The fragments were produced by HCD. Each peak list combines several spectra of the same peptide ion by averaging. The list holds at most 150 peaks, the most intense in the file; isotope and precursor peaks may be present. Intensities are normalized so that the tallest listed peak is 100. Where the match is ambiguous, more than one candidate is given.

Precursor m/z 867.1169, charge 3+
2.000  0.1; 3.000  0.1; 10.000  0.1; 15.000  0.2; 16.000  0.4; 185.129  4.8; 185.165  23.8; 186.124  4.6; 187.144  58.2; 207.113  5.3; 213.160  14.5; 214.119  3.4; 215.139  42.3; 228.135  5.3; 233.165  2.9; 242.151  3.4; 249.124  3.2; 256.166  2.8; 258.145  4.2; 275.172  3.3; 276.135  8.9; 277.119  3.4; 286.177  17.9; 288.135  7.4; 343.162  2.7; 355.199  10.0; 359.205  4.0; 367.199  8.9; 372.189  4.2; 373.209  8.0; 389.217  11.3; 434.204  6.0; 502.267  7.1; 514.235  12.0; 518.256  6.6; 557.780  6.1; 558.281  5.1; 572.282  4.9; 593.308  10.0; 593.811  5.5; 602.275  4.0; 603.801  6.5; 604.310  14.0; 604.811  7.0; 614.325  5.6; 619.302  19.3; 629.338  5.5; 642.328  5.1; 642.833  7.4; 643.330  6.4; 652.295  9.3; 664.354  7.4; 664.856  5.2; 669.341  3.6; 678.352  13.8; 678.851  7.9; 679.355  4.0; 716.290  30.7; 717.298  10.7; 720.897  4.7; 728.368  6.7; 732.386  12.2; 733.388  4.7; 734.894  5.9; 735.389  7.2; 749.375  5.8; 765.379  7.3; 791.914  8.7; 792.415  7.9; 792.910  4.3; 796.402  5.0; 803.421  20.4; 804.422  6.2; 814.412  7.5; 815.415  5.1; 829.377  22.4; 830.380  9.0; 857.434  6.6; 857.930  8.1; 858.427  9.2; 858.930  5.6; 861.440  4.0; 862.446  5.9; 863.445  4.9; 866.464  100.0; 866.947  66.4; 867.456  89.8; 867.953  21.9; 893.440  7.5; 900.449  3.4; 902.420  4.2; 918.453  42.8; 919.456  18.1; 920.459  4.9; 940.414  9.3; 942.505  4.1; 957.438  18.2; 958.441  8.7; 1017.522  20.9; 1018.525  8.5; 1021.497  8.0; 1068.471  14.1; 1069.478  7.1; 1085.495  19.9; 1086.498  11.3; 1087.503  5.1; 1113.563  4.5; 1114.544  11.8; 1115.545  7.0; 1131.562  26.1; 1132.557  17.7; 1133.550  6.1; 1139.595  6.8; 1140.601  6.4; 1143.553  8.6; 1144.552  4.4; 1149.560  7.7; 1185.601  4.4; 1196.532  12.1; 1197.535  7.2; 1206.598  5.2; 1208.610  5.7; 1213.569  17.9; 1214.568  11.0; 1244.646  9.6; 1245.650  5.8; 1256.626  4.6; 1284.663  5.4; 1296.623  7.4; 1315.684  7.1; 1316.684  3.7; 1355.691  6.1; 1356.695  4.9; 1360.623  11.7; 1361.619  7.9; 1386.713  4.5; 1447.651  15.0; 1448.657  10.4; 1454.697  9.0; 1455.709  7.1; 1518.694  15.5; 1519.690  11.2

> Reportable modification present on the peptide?
None to report.

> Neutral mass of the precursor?
Take the m/z, subtract 1.00728, multiply what remains by 3, and you get 2598.329 Da.

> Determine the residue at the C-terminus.
The residue is lysine (K).

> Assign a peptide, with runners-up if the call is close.
1) LVYEHTAKGDVAALNVDALTENQK | 0.99

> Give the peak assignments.
  185.17 a2
  213.16 b2
  242.15 internal VAA
  256.17 internal AAL
  258.15 y2-NH3
  275.17 y2
  286.18 internal ALT
  343.16 internal GDVA
  372.19 b6++
  389.22 y3
  518.26 y4
  557.78 b10++
  558.28 b10++ M+1
  602.28 y5-NH3
  614.33 a5
  619.30 y5
  642.33 b5
  642.83 b12++
  643.33 b12++ M+1
  669.34 b13-H2O++
  678.35 b13++
  678.85 b13++ M+1
  679.36 b13++ M+2
  732.39 y6
  733.39 y6 M+1
  734.89 b14++
  735.39 b14++ M+1
  791.91 b15++
  792.42 b15++ M+1
  792.91 b15++ M+2
  796.40 b7-H2O
  803.42 y7
  804.42 y7 M+1
  814.41 b7
  815.42 b7 M+1
  861.44 precursor-NH3+++
  900.45 y8-H2O
  918.45 y8
  919.46 y8 M+1
  920.46 y8 M+2
  942.51 b8
  1017.52 y9
  1018.53 y9 M+1
  1113.56 y10-H2O
  1114.54 b10
  1115.55 b10 M+1
  1131.56 y10
  1132.56 y10 M+1
  1133.55 y10 M+2
  1244.65 y11
  1245.65 y11 M+1
  1284.66 b12
  1315.68 y12
  1316.68 y12 M+1
  1355.69 b13
  1356.70 b13 M+1
  1386.71 y13

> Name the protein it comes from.
Leucine--tRNA ligase (leuS, P07813), residues 676 to 699.

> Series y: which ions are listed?
y2, y3, y4, y5, y6, y7, y8, y9, y10, y11, y12 and y13.

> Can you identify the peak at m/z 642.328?
The identity of the m/z 642.328 peak is b5: the first 5 residues (LVYEH), charge 1+.